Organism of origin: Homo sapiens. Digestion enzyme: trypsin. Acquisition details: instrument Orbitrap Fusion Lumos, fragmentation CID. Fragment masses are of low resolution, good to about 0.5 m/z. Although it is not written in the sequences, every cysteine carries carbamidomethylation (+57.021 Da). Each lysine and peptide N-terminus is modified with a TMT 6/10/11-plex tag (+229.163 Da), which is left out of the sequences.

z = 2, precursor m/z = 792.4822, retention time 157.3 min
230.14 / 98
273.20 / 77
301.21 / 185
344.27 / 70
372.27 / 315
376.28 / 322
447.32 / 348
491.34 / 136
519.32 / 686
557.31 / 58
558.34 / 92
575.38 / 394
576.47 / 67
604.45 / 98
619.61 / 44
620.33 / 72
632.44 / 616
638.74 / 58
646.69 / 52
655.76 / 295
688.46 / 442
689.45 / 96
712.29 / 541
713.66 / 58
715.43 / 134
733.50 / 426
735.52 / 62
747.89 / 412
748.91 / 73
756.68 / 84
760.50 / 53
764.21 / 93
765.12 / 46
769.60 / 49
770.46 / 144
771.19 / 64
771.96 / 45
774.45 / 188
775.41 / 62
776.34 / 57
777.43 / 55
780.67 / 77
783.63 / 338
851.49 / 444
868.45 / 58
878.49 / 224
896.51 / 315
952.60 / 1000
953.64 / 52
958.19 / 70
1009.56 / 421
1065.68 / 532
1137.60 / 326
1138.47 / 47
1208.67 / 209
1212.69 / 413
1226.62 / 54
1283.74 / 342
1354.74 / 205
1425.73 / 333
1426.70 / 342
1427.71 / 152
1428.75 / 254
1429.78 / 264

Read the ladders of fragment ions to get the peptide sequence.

The uncharged mass of the precursor at m/z 792.4822 (2+) is 1582.950 Da.

Reading the y ions from the C-terminus, with water plus a proton (19.018) as the start:
y1 376.28: +357.26 = K(+229.16)
y2 447.32: +71.04 = A
y3 575.38: +128.06 = Q
y4 688.46: +113.08 = L/I
y5 851.49: +163.03 = Y
y6 952.60: +101.11 = T
y7 1065.68: +113.08 = L/I
y8 1212.69: +147.01 = F
y9 1283.74: +71.05 = A
From the end of the y ladder to the whole peptide (MH+): 300.22 = A with the terminal +229.16

From the N-terminus, the b series, with one proton (1.007) as its origin:
b1 301.21: +300.20 = A with the terminal +229.16
b2 372.27: +71.06 = A
b3 519.32: +147.05 = F
b4 632.44: +113.12 = L/I
b5 733.50: +101.06 = T
b6 896.51: +163.01 = Y
b7 1009.56: +113.05 = L/I
b8 1137.60: +128.04 = Q
b9 1208.67: +71.07 = A
Spacing between the final b ion and MH+ minus water: 357.28 = K(+229.16)

AAFITYLQAK is the matched peptide, and its calculated mass is 1582.949 Da. The masses do not tell L from I, so that choice is not read from the ladders.

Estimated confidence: very strong
Explained peaks:
- 376.28: y1
- 447.32: y2
- 575.38: y3
- 688.46: y4
- 851.49: y5
- 952.60: y6
- 1065.68: y7
- 1212.69: y8
- 1283.74: y9
- 301.21: b1
- 372.27: b2
- 519.32: b3
- 632.44: b4
- 733.50: b5
- 896.51: b6
- 1009.56: b7
- 1137.60: b8
- 1208.67: b9
- 557.31: y3-H2O
- 558.34: y3-NH3
- 715.43: b5-H2O
- 878.49: b6-H2O
- 273.20: a1
- 344.27: a2
- 491.34: a3
- 604.45: a4
- 868.45: a6
- 783.63: precursor-H2O++
- 576.47: y3 isotope
- 689.45: y4 isotope
- 953.64: y6 isotope
- 1138.47: b8 isotope